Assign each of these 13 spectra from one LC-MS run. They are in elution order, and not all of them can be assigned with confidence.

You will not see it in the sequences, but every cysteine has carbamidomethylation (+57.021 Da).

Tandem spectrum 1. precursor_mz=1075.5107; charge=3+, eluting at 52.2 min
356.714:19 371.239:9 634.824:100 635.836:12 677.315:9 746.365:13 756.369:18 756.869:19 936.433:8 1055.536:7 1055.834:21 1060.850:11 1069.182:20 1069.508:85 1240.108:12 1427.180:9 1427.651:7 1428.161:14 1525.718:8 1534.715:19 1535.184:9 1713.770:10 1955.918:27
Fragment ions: 371.239: y3, 356.714: y6²⁺, 634.824: y12²⁺, 756.369: y15²⁺, 746.365: b6, 1955.918: b18, 1427.180: b27²⁺, 1525.718: y29-NH3²⁺, 1069.182: precursor-H2O³⁺, 1069.508: precursor-NH3³⁺, 756.869: y15²⁺ 13C
Best match: RPQYSNPPVQGEVMEGADNQGAGEQGRPVR with an M+1 precursor
ID confidence: 40%
Other candidates: RPQYSNPPVQ(deam)GEVMEGADNQGAGEQGRPVR, probability 10%

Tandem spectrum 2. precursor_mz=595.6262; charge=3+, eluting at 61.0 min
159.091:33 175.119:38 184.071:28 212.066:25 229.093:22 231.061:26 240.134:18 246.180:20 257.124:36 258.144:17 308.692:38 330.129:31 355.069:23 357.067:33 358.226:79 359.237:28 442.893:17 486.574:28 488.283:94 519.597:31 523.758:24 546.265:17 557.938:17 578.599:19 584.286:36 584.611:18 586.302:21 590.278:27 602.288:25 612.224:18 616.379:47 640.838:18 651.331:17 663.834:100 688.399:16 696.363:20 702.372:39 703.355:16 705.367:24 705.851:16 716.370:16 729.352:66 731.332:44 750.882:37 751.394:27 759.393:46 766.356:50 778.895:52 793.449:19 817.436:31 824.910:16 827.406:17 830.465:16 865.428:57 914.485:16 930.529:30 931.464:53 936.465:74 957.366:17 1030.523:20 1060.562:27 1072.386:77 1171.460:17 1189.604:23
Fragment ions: 716.370: y6, 931.464: y8, 1030.523: y9, 640.838: y11²⁺, 705.367: y12²⁺, 778.895: y13²⁺, 519.597: y13³⁺, 229.093: b2, 827.406: y7-NH3, 696.363: y12-H2O²⁺, 212.066: b2-NH3
Best match: NNFELHVSQGDHFIK
ID confidence: 90%
Theoretical neutral mass: 1783.8642 Da | Mass error: -4.1 ppm | Specificity: one end was not made by the enzyme | Residues whose order the peaks leave open: L5-H6, S8-Q9, G10-K15

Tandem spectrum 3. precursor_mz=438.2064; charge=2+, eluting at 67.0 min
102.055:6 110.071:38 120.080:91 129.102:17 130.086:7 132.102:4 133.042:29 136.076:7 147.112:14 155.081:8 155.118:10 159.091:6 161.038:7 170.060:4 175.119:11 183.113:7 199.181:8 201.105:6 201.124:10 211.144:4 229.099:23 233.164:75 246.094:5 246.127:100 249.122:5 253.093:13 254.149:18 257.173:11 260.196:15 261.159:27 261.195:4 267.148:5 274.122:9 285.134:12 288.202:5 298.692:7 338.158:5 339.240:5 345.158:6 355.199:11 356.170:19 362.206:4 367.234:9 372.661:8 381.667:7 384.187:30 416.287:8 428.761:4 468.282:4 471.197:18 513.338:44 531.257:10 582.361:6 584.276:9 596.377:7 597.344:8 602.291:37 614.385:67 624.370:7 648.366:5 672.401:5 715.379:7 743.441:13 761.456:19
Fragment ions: 132.102: y1, 384.187: y3, 531.257: y4, 602.291: y5, 715.379: y6, 274.122: b2, 345.158: b3, 372.661: b6²⁺, 584.276: y5-H2O, 133.042: a1, 246.127: a2, 356.170: internal-AFH, 471.197: internal-AFHD, 110.071: imm. H, 120.080: imm. F
Best match: CLAFHDI
ID confidence: 55%

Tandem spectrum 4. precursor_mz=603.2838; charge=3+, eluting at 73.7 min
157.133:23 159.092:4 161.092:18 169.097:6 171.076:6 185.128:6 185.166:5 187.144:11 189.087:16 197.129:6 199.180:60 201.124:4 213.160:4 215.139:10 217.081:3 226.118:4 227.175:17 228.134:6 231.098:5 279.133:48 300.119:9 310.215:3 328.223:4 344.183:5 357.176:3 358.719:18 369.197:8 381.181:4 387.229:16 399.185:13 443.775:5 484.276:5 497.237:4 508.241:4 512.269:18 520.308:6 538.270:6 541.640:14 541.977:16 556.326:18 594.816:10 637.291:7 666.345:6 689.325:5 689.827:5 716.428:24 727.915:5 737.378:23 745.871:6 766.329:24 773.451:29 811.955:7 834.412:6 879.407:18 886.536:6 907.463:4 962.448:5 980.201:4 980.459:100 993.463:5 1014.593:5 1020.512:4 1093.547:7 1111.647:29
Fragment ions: 279.133: y2, 689.325: y11²⁺, 745.871: y12²⁺, 189.087: b2, 171.076: b2-H2O, 300.119: b3-H2O, 161.092: a2, 689.827: y11²⁺ 13C
Best match: TSELNLDQFHDKTPY
ID confidence: 75%

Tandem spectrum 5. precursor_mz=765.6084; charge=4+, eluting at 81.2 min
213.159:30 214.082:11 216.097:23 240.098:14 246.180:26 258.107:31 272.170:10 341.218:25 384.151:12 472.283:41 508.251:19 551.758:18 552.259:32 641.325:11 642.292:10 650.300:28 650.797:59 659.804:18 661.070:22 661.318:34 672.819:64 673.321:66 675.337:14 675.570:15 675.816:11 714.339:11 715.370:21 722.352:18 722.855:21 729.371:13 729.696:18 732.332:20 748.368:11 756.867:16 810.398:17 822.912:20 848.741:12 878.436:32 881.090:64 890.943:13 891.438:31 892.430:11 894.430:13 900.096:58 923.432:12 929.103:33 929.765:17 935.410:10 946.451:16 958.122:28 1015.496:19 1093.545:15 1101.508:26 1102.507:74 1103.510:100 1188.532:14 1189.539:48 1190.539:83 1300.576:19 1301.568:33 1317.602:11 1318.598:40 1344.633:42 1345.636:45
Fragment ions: 272.170: y2, 472.283: y4, 715.370: y6, 878.436: y7, 1015.496: y8, 508.251: y8²⁺, 1344.633: y11, 672.819: y11²⁺, 722.352: y12²⁺, 890.943: y15²⁺, 946.451: y16-NH3²⁺, 258.107: b3-H2O, 673.321: y11²⁺ 13C, 722.855: y12²⁺ 13C, 1345.636: y11 13C
Best match: STSSGPDNEYLQHSIVPTMHYQDSLPR
ID confidence: 90%
Theoretical neutral mass: 3058.4091 Da | Mass error: -1.5 ppm | Organism: Cricetulus griseus | Specificity: one end was not made by the enzyme | Residues whose order the peaks leave open: S1-Q12, H13-I15, P17-M19, Q22-D23, S24-L25, P26-R27

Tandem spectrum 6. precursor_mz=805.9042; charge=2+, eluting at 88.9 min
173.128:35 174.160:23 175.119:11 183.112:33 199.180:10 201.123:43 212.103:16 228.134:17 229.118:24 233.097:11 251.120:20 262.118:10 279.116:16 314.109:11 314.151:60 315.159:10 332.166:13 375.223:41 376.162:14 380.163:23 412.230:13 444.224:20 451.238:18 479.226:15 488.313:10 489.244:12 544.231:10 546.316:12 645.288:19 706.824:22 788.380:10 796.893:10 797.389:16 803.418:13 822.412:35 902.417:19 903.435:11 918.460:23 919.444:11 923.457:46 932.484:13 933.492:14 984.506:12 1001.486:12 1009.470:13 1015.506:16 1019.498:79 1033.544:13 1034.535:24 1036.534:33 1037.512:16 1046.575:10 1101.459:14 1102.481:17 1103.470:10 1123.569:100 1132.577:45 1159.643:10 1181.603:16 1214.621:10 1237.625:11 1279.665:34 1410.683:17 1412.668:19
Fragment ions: 375.223: y3, 488.313: y4, 803.418: y7, 918.460: y8, 1019.498: y9, 1132.577: y10, 1279.665: y11, 1410.683: y12, 201.123: b2, 332.166: b3, 479.226: b4, 1009.470: b9, 229.118: y2-H2O, 1001.486: y9-H2O, 183.112: b2-H2O, 314.151: b3-H2O, 173.128: a2, 451.238: a4, 796.893: precursor-H2O²⁺, 797.389: precursor-NH3²⁺, 380.163: internal-TMF
Best match: VTMFLTDSNNIKEV
ID confidence: 99%
Theoretical neutral mass: 1609.8022 Da | Mass error: -5.2 ppm | Organism: Cricetulus griseus | Specificity: one end was not made by the enzyme | Residues whose order the peaks leave open: V1-T2, S8-N9, K12-V14

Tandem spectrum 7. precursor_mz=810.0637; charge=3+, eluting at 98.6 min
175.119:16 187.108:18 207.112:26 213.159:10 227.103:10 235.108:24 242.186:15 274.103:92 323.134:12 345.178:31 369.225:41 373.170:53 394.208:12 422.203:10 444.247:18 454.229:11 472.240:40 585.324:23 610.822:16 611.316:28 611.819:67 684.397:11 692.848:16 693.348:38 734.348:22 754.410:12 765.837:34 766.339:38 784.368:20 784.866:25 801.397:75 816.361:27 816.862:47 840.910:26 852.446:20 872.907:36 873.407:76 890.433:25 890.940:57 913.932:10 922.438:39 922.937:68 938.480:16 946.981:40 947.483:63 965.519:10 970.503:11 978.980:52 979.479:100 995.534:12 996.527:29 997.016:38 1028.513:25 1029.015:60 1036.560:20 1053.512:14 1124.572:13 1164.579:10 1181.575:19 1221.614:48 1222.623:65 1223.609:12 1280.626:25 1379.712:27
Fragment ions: 175.119: y1, 765.837: y13²⁺, 816.361: y14²⁺, 872.907: y15²⁺, 922.438: y16²⁺, 978.980: y17²⁺, 1028.513: y18²⁺, 274.103: b3, 373.170: b4, 472.240: b5, 585.324: b6, 684.397: b7, 784.368: y14-CH4SO²⁺, 840.910: y15-CH4SO²⁺, 913.932: y16-NH3²⁺, 946.981: y17-CH4SO²⁺, 454.229: b5-H2O, 345.178: a4, 444.247: a5, 766.339: y13²⁺ 13C, 784.866: y14-CH4SO²⁺ 13C, 816.862: y14²⁺ 13C, 922.937: y16²⁺ 13C, 947.483: y17-CH4SO²⁺ 13C, 979.479: y17²⁺ 13C
Best match: TGDVVIVLTGW(diox)RPGSGYTNTM(ox)R
ID confidence: 25%
Other candidates: TGDVVIVLTGW(diox)RP(ox)GSGYTNTMR, probability 10%

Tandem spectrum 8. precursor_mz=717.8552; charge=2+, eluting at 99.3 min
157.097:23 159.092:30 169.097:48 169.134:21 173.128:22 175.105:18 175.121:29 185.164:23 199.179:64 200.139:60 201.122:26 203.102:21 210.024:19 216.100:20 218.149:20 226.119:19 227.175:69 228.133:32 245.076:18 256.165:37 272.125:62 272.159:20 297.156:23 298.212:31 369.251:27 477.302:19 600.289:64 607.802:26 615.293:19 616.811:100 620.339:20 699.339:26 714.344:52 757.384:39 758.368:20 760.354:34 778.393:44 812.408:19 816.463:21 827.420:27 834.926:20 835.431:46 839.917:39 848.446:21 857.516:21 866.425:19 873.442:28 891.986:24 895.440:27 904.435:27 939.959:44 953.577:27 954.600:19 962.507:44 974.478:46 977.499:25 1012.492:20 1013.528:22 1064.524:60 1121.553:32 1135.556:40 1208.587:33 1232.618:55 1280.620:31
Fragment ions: 218.149: y2, 620.339: y5, 848.446: y7, 977.499: y8, 1064.524: y9, 1135.556: y10, 1232.618: y11, 616.811: y11²⁺, 203.102: b2, 200.139: y2-H2O, 201.122: y2-NH3, 607.802: y11-H2O²⁺, 175.105: a2, 272.159: a3, 159.092: imm. W
Best match: TTPASELDAW(diox)LAK
ID confidence: 85%
Theoretical neutral mass: 1433.7038 Da | Mass error: -5.6 ppm | Residues whose order the peaks leave open: L7-D8, A9-L11, A12-K13

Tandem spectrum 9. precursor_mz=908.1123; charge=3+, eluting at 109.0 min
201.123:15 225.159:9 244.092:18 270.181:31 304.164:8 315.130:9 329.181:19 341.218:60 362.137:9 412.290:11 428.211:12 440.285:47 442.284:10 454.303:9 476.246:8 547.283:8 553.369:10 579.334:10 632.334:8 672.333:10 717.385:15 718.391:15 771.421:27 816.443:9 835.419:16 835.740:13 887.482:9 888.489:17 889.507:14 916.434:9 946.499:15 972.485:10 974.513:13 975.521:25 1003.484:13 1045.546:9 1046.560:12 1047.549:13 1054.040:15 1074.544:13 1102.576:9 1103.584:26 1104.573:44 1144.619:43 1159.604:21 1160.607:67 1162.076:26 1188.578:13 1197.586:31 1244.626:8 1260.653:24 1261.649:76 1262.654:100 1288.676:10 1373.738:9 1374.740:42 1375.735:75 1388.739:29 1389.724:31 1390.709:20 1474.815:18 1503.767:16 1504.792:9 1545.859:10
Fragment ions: 304.164: y2, 632.334: y5, 816.443: y7, 1074.544: y9, 1288.676: y11, 1389.724: y12, 1003.484: y18²⁺, 1054.040: y19²⁺, 1162.076: y21²⁺, 1197.586: y22²⁺, 201.123: b2, 329.181: b3, 1188.578: y22-H2O²⁺
Best match: SLQADTTN(deam)TDTALTTLEEALAEKER
ID confidence: 75%

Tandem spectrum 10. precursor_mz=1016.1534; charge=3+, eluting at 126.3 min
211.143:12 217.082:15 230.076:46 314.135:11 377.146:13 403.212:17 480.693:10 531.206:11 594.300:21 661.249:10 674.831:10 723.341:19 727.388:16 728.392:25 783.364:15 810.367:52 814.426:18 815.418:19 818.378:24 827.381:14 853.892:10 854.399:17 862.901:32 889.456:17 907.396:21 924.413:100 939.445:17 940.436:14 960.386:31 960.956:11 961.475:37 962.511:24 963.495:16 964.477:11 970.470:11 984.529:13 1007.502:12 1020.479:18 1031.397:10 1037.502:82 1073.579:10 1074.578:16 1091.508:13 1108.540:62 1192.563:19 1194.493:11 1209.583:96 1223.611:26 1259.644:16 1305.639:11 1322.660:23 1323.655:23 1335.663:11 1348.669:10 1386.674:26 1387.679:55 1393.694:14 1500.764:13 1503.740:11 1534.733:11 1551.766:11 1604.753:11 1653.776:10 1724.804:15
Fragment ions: 594.300: y5, 723.341: y6, 810.367: y7, 924.413: y8, 1037.502: y9, 1108.540: y10, 1209.583: y11, 1322.660: y12, 1393.694: y13, 1551.766: y15, 1335.663: y25²⁺, 230.076: b2, 377.146: b3, 939.445: b8, 1653.776: b15, 827.381: b15²⁺, 1724.804: b16, 862.901: b16²⁺, 907.396: y8-NH3, 1020.479: y9-NH3, 1091.508: y10-NH3, 1192.563: y11-NH3, 1305.639: y12-NH3, 1534.733: y15-NH3, 783.364: b14-NH3²⁺, 818.378: b15-H2O²⁺, 853.892: b16-H2O²⁺, 854.399: b16-NH3²⁺, 960.956: b18-H2O²⁺, 961.475: b18-NH3²⁺, 217.082: internal-SE, 1323.655: y12 13C
Best match: DNFPTNLHPMSQLSAAITALNSESNFAR
ID confidence: 90%
Theoretical neutral mass: 3045.4614 Da | Mass error: -7.6 ppm | Specificity: one end was not made by the enzyme | Residues whose order the peaks leave open: D1-N2, P4-H8, P9-L13, S14-A15, S24-R28

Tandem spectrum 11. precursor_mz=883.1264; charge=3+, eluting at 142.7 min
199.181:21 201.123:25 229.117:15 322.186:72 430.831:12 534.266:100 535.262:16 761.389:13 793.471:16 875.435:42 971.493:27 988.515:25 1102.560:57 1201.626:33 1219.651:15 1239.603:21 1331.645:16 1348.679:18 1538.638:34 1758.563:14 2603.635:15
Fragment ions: 322.186: y2, 534.266: y4, 761.389: y6, 875.435: y7, 988.515: y8, 1102.560: y9, 1201.626: y10, 1348.679: y11, 201.123: b2, 971.493: b9, 229.117: internal-VE
Best match: TVEDLATQLLGSAFVNLNNIPDFR
ID confidence: 90%
Theoretical neutral mass: 2646.3653 Da | Mass error: -3.0 ppm | Specificity: one end was not made by the enzyme | Residues whose order the peaks leave open: T1-V2, E3-L9, L10-A13, N19-I20, P21-D22, F23-R24

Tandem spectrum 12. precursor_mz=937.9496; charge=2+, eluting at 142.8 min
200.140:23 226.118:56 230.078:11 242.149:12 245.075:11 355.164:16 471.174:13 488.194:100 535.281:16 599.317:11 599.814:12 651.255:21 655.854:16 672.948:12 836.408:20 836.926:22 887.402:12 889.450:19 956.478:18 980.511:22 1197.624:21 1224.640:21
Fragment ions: 488.194: y4, 651.255: y5, 242.149: b3, 980.511: b9, 1224.640: b11, 245.075: y2-H2O, 471.174: y4-NH3, 226.118: internal-PQ
Best match: ALGPQDVLWMLYPQED
ID confidence: 90%
Theoretical neutral mass: 1873.8920 Da | Mass error: -3.9 ppm | Specificity: one end was not made by the enzyme | Residues whose order the peaks leave open: A1-G3, P4-W9, M10-L11, P13-D16

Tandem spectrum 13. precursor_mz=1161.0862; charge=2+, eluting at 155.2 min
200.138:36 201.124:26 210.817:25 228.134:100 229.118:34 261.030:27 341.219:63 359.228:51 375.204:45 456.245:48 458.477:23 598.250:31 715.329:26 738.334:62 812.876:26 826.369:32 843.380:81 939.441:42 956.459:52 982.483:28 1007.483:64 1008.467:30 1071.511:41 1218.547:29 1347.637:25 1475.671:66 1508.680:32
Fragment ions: 359.228: y4, 229.118: b2, 456.245: b4, 715.329: b7, 843.380: b8, 956.459: b9, 1071.511: b10, 1218.547: b11, 1475.671: b13, 228.134: y3-H2O, 341.219: y4-H2O, 826.369: b8-NH3, 939.441: b9-NH3, 201.124: a2, 375.204: internal-FLN
Best match: LDLNSDGQLDFQEFLNLIGGL
ID confidence: 90%
Theoretical neutral mass: 2320.1587 Da | Mass error: -0.4 ppm | Specificity: one end was not made by the enzyme | Residues whose order the peaks leave open: L1-D2, L3-N4, S5-G7, Q12-E13, F14-L17, I18-L21

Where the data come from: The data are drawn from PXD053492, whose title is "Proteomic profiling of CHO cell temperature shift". Organism: Cricetulus griseus. The study asks how lowering culture temperature changes the proteome of a monoclonal antibody-producing CHO-K1 cell line. Shake-flask cultures were grown at 37 °C, and after 48 h some flasks were shifted to 31 °C while the others stayed at 37 °C. Cells were sampled for label-free LC-MS/MS proteomics. Cells were lysed in RIPA buffer with sonication, then digested with trypsin by semi-automated SP3. Peptides were separated by nano C18 reversed-phase LC with a 150 min gradient and analysed by Orbitrap DDA (top 20 HCD) in positive mode. Digestion of the proteins employed trypsin. Acquisition details: instrument Orbitrap Eclipse, fragmentation HCD.